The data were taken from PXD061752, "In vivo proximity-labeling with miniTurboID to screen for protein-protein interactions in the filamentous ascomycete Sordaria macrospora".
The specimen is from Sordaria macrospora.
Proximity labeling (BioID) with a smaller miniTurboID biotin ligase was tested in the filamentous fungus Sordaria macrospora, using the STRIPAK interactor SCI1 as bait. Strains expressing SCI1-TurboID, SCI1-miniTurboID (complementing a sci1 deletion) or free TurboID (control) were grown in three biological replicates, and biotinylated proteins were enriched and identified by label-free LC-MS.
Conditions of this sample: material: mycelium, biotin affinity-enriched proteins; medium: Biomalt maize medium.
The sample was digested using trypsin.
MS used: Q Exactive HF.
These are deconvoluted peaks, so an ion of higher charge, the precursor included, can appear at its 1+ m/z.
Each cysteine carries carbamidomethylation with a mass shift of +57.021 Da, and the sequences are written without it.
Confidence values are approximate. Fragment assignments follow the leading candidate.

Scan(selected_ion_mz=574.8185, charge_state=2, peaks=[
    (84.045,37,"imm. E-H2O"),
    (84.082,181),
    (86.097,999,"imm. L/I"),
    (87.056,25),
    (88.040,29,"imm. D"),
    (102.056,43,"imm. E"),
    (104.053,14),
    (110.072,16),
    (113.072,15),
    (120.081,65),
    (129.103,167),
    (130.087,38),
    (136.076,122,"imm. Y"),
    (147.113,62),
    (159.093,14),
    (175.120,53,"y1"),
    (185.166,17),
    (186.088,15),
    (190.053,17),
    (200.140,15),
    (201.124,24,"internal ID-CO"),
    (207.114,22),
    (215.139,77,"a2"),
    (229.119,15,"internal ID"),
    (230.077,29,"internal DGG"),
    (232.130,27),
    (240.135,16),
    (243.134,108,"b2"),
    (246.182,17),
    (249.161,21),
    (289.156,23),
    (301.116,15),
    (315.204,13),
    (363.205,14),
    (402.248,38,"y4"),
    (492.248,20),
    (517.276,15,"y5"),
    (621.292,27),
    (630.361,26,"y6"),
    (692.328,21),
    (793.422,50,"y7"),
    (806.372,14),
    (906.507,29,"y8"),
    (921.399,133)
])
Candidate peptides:
1. IEIYIDGGIR, firm
PTMs: none; Molecular formula: C52H85N13O16; Calculated mass: 1147.6237 Da; Explained intensity: 62%; Bonds covered: 6 of 9; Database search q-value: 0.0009; Taxon: Sordaria macrospora; Neutral mass: 1147.622 Da; Residues whose order the peaks leave open: I1-E2, G7-I9